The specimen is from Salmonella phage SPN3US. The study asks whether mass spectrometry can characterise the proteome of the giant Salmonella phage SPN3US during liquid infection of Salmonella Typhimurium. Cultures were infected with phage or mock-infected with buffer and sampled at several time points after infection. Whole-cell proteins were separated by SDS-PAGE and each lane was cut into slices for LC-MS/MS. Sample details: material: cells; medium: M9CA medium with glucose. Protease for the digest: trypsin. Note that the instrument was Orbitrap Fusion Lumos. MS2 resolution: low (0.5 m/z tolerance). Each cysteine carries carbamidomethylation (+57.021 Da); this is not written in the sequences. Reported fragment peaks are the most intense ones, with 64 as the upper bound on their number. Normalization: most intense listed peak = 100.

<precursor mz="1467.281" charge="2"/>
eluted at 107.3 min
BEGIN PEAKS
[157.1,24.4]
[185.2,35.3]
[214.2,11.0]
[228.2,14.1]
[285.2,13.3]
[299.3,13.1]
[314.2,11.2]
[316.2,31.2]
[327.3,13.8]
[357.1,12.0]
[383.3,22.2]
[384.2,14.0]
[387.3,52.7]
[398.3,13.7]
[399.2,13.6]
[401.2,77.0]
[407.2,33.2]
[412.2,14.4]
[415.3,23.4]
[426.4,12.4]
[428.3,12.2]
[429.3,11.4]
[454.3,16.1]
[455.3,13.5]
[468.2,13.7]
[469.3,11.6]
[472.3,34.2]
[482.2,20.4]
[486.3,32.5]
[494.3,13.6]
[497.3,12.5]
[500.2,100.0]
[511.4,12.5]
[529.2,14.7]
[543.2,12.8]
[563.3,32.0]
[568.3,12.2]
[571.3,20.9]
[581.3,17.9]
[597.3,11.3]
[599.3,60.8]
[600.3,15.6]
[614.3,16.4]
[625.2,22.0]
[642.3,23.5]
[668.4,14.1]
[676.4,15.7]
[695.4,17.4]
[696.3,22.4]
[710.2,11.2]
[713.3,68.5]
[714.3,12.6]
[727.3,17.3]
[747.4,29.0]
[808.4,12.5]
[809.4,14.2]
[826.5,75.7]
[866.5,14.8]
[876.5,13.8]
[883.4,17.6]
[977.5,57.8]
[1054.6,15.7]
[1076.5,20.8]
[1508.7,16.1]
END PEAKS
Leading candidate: AITDVVNIGIGGSDLGPFMVTEALRPYK
Probability correct: 99%
Modifications: none
Formula: C132H213N33O40S
Theoretical neutral mass: 2932.5368 Da
Backbone bonds with an ion: 15 of 27
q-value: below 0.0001
Precursor neutral mass: 2932.547 Da
Fragment annotation: y3 at 407.2 | y4 at 563.3 | y5 at 676.4 | y6 at 747.4 | y7 at 876.5 | y8 at 977.5 | y9 at 1076.5 | y13 at 1508.7 | y20++ at 1054.6 | b2 at 185.2 | b4 at 401.2 | b5 at 500.2 | b6 at 599.3 | b7 at 713.3 | b8 at 826.5 | b9 at 883.4 | b4-H2O at 383.3 | b5-H2O at 482.2 | b6-H2O at 581.3 | b7-H2O at 695.4 | b7-NH3 at 696.3 | b8-H2O at 808.4 | b8-NH3 at 809.4 | b9-NH3 at 866.5 | a2 at 157.1 | a5 at 472.3 | a6 at 571.3 | b6 isotope at 600.3 | b7 isotope at 714.3